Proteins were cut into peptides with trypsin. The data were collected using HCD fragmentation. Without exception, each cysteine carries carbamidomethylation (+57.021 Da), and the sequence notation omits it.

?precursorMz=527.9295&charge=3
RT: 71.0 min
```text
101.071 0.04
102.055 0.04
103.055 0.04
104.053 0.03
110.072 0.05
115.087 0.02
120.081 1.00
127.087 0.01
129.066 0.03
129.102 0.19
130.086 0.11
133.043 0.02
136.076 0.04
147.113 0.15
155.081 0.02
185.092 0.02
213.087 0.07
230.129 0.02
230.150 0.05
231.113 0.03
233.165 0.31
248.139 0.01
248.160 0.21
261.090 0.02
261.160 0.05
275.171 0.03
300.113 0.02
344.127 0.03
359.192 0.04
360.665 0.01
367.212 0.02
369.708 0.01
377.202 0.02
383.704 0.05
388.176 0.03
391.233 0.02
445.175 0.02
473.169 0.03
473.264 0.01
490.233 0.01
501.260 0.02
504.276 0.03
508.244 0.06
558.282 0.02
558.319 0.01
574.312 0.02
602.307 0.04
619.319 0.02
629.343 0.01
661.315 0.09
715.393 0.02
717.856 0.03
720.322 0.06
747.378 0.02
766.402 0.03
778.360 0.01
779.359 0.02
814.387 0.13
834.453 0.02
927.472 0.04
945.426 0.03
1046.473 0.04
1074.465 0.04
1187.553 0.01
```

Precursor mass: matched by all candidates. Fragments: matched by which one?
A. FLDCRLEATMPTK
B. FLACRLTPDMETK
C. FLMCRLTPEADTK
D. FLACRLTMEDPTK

B, namely FLACRLTPDMETK. Matched b and y ions by option: 5 for A, 9 for B, 5 for C and 7 for D.

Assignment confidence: firm
Peak annotations:
  102.055 imm(E)
  104.053 imm(M)
  120.081 imm(F)
  129.102 y1-H2O
  130.086 y1-NH3
  133.043 imm(C(cam))
  147.113 y1
  185.092 internal PD-CO
  213.087 internal PD
  230.150 y2-H2O
  233.165 a2
  248.160 y2
  261.090 internal ME
  261.160 b2
  344.127 internal PDM
  359.192 y3-H2O
  360.665 y6(2+)
  377.202 y3
  388.176 internal ACR
  445.175 internal TPDM
  473.169 internal PDME
  490.233 y4-H2O
  501.260 internal LACR
  508.244 y4
  661.315 y11(2+)
  717.856 y12(2+)
  720.322 y6